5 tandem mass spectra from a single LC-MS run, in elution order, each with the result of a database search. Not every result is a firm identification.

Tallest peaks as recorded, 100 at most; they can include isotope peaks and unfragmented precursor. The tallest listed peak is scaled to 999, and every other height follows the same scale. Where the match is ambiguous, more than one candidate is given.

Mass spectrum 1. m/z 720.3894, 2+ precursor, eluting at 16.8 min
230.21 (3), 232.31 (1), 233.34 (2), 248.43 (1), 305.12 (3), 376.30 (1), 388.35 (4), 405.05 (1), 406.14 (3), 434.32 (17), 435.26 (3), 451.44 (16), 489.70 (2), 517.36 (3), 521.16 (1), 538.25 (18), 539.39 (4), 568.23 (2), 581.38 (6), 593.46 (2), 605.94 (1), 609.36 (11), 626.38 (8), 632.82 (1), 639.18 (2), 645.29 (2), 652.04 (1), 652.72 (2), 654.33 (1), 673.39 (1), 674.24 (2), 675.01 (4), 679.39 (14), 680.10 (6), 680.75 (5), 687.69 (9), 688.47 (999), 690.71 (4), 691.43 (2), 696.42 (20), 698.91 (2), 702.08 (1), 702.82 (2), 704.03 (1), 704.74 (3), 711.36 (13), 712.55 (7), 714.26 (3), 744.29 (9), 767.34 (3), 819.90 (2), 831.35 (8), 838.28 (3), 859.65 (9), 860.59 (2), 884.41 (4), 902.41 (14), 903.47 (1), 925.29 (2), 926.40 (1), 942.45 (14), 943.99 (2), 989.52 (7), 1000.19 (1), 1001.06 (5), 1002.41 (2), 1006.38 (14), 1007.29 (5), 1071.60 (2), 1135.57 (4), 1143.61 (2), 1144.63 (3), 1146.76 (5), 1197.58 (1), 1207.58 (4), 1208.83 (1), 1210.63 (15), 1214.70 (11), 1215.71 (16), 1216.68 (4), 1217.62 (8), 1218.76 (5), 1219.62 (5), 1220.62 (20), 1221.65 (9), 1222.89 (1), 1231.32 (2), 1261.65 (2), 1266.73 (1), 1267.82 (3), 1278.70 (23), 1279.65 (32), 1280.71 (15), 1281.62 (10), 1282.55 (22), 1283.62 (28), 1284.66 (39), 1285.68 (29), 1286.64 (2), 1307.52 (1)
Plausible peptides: {"[TMTpro]-EM[Oxidation]YSASK[TMTpro]": "90%"}
Calculated mass: 1438.7623 Da
Fragment annotation: no assignments

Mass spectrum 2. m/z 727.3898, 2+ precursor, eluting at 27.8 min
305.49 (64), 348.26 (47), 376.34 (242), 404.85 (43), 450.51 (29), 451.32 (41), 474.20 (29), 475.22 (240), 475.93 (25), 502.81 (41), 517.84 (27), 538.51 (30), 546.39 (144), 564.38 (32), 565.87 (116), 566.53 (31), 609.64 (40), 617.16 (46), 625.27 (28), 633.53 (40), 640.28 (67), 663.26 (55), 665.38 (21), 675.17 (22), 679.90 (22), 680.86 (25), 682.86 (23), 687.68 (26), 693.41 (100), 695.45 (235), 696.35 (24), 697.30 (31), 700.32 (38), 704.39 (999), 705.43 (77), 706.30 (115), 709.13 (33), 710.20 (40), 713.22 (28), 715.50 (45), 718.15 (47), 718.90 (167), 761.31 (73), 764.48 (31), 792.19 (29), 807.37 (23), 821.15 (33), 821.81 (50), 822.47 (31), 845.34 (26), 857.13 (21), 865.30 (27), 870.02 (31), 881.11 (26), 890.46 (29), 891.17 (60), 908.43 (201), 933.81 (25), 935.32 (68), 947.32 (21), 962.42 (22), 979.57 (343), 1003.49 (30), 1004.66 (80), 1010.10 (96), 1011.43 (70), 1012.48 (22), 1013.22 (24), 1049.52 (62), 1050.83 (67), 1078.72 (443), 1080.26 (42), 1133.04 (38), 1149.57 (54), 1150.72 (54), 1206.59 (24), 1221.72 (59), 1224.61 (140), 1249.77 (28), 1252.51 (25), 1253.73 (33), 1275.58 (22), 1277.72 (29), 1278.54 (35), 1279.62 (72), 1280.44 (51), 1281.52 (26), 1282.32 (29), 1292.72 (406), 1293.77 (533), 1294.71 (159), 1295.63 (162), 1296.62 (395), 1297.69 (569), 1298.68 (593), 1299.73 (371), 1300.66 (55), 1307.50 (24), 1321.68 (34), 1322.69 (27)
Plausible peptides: {"[TMTpro]-AVAFQNSQT[Formyl]R": "80%", "[TMTpro]-AVAFQNS[Formyl]QTR": "10%"}
Species: Mus musculus
Fragment annotation, taking the likeliest candidate: 348.26 (a1) | 376.34 (b1) | 475.22 (b2) | 546.39 (b3) | 665.38 (a4) | 693.41 (b4) | 761.31 (y6) | 890.46 (y7-H2O) | 908.43 (y7) | 962.42 (y8-NH3) | 979.57 (y8) | 1004.66 (b7-H2O) | 1078.72 (y9) | 1150.72 (b8) | 1279.62 (b9) | 1280.44 (b9 M+1)

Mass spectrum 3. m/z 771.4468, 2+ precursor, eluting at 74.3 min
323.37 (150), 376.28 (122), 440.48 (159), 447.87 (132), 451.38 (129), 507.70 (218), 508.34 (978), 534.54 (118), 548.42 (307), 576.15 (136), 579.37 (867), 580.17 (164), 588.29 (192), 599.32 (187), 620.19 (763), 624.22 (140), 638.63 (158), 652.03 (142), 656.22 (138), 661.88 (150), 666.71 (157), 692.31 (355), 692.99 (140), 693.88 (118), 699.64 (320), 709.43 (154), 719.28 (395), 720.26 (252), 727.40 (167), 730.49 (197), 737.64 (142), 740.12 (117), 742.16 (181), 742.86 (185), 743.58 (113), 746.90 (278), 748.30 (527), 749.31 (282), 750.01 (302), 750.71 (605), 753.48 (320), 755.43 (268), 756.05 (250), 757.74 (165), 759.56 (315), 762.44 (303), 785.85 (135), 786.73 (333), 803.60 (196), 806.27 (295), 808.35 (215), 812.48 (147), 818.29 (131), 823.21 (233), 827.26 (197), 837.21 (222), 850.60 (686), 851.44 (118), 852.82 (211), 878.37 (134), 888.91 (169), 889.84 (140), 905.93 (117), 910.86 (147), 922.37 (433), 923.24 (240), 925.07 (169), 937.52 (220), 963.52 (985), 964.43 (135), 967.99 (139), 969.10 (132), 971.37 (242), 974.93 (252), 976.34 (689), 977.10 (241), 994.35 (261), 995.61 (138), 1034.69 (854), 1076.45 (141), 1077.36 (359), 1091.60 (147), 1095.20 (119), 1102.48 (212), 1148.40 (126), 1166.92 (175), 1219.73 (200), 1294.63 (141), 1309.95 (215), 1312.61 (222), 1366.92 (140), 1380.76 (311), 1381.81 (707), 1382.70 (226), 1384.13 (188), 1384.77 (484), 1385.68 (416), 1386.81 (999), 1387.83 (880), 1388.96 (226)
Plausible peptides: {"[TMTpro]-AT[Formyl]DVMIAGK[TMTpro]": "90%"}
Calculated mass: 1540.8780 Da
Fragment annotation: 376.28 (b1) | 451.38 (y1) | 508.34 (y2) | 579.37 (y3) | 580.17 (y3 M+1) | 620.19 (b3) | 692.31 (y4) | 719.28 (b4) | 762.44 (parent-H2O++) | 850.60 (b5) | 851.44 (b5 M+1) | 922.37 (y6) | 923.24 (y6 M+1) | 963.52 (b6) | 964.43 (b6 M+1) | 1034.69 (b7) | 1091.60 (b8)

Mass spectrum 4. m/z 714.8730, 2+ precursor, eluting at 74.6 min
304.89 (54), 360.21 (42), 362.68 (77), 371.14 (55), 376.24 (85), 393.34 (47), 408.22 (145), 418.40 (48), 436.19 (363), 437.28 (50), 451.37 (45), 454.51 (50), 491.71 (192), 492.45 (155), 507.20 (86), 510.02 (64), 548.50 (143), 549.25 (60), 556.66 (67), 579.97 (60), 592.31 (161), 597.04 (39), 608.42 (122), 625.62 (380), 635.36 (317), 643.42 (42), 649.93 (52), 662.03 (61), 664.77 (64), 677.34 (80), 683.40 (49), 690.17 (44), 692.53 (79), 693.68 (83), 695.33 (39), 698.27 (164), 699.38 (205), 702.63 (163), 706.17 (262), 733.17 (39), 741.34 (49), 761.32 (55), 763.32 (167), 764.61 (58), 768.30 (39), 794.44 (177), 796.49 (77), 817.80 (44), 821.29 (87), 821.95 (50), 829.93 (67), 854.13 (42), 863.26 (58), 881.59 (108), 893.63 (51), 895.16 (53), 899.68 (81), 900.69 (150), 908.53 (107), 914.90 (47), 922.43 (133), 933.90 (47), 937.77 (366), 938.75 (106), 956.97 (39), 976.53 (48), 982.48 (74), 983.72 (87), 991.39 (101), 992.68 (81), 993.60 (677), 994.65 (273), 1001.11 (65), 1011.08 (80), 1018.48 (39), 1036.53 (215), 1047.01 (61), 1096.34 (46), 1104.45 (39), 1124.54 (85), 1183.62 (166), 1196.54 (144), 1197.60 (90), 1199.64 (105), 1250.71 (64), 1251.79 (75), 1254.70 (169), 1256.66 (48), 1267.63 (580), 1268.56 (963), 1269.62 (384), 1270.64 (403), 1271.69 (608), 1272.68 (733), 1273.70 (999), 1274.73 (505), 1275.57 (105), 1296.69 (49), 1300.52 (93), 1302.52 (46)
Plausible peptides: {"[TMTpro]-MAQWSQFAR": "99%"}
Calculated mass: 1427.7304 Da
Fragment annotation: 376.24 (y3-NH3) | 393.34 (y3) | 408.22 (a1) | 436.19 (b1) | 437.28 (b1 M+1) | 507.20 (b2) | 608.42 (y5) | 635.36 (b3) | 706.17 (parent-H2O++) | 794.44 (y6) | 908.53 (b5) | 922.43 (y7) | 976.53 (y8-NH3) | 993.60 (y8) | 994.65 (y8 M+1) | 1018.48 (b6-H2O) | 1036.53 (b6) | 1183.62 (b7) | 1254.70 (b8)

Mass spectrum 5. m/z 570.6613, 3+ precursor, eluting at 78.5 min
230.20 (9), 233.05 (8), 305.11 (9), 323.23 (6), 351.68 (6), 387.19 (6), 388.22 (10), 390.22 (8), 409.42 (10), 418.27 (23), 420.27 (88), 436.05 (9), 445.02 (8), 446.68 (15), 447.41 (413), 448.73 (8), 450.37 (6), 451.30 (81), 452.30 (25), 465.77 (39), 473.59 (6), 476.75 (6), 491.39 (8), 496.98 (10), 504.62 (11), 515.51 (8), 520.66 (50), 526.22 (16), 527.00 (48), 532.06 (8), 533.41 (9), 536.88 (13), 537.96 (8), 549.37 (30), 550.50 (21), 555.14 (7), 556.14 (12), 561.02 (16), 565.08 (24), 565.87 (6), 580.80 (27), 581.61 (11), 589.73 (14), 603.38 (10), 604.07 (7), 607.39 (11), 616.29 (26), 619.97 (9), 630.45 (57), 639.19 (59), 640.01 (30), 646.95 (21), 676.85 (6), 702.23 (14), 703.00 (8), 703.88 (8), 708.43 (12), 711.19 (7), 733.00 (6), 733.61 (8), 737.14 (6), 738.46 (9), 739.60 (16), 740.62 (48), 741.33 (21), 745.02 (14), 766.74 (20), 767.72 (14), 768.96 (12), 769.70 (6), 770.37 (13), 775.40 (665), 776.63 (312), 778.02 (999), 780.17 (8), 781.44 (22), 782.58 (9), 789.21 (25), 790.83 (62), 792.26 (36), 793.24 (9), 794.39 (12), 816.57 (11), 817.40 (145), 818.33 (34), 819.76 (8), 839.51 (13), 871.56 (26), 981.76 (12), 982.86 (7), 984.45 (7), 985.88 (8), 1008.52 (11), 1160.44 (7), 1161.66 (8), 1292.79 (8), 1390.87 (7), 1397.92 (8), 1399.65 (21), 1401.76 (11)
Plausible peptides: {"[TMTpro]-INAVDYASVK[TMTpro] with a sodium ion in place of a proton (+21.982 Da) (unlocalised)": "40%", "something unlisted": "60%"}
Fragment annotation: 418.27 (b1) | 420.27 (b5++) | 451.30 (y1) | 452.30 (y1 M+1) | 630.45 (b9++) | 646.95 (y9++) | 871.56 (y5)

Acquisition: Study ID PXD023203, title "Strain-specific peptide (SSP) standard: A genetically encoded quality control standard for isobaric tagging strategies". The sample derives from Mus musculus. Recorded for this sample: material: liver; mixed channels: liver from 8 mouse strains (129S1/SvImJ, A/J, C57BL/6J, CAST/EiJ, NOD/ShiLtJ, NZO/HlLtJ, PWK/PhJ, WSB/EiJ). The protease here was trypsin. The peptide ions were fragmented by CID; the mass spectrometer was Orbitrap Eclipse. Fragment m/z values are accurate only to about 0.5.